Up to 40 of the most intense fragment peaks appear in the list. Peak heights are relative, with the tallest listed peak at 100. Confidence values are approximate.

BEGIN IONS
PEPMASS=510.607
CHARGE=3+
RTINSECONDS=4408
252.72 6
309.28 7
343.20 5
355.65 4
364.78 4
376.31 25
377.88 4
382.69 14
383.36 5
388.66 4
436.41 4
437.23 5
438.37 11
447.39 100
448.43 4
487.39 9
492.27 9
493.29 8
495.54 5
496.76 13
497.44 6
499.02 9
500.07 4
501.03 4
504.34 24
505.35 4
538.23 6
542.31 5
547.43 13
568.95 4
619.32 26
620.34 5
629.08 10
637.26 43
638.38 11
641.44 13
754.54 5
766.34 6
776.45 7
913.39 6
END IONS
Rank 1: GSEYTVEFLQK(+229.16) (secure)
Modified residues: a TMT 6/10/11-plex tag on K11
Formula: C67[13C]4H109N14[15N]O22
Intensity explained: 76%
Bonds covered: 8 of 10
Residues the ladder does not order: G1-E3
Annotation: 252.72 [y2^2+], 309.28 [y3^2+], 376.31 [y1], 382.69 [y4^2+], 437.23 [b4], 438.37 [y5-H2O^2+], 447.39 [y5^2+], 487.39 [y2-NH3], 496.76 [y6^2+], 504.34 [y2], 505.35 [y2 iso1], 538.23 [b5], 547.43 [y7^2+], 619.32 [b6-H2O], 620.34 [b6-H2O iso1], 629.08 [y8^2+], 637.26 [b6], 638.38 [b6 iso1], 766.34 [b7], 913.39 [b8]

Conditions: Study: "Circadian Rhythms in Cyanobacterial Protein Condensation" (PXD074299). The sample was sourced from Synechococcus elongatus PCC 7942 = FACHB-805. Sample details: strain: PCC 7942; time: dawn; extract: insoluble pellet fraction. The digest was prepared with trypsin. How were the spectra acquired? On Orbitrap Fusion Lumos, using CID. Expect fragment mass errors of up to 0.5 m/z.